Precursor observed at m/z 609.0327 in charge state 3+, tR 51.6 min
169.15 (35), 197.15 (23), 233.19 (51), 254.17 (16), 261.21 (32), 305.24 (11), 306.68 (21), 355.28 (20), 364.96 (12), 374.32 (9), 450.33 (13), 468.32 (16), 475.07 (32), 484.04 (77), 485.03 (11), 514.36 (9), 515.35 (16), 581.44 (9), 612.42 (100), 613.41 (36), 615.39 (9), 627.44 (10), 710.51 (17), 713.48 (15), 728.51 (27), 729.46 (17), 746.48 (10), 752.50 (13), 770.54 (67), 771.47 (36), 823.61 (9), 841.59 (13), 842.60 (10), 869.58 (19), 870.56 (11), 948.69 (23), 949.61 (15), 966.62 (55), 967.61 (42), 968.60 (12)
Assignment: FLLGTITLPVGTPPITGK - secure
PTMs: none | Mass error: +0.1 ppm | Bond coverage: 10 of 17 | Source protein: cellulase (Ccel_0286, B8I593) | Species: Ruminiclostridium cellulolyticum | Precursor neutral mass: 1824.076 Da
Peak assignments: {"y3": 305.24, "y5": 515.35, "y6": 612.42, "y6++": 306.68, "y7": 713.48, "y8": 770.54, "y9": 869.58, "y10": 966.62, "y10++": 484.04, "b2": 261.21, "b3": 374.32, "b7": 746.48, "b5-H2O": 514.36, "b6-H2O": 627.44, "b7-H2O": 728.51, "b8-H2O": 841.59, "a2": 233.19, "y6 iso1": 613.41, "y8 iso1": 771.47, "y9 iso1": 870.56, "y10 iso1": 967.61}

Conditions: Recorded for this sample: organism: Ruminiclostridium cellulolyticum + Desulfovibrio vulgaris + Methanospirillum hungatei + Methanosaeta concilii; strain: H10 + Hildenborough + JF-1 + GP6; material: cells (quad-culture cell pellet); medium: modified VM medium with 10 g/L cellulose. The digestion used trypsin. How were the spectra acquired? On LTQ Orbitrap Elite, using HCD. MS2 resolution: low (0.5 m/z tolerance).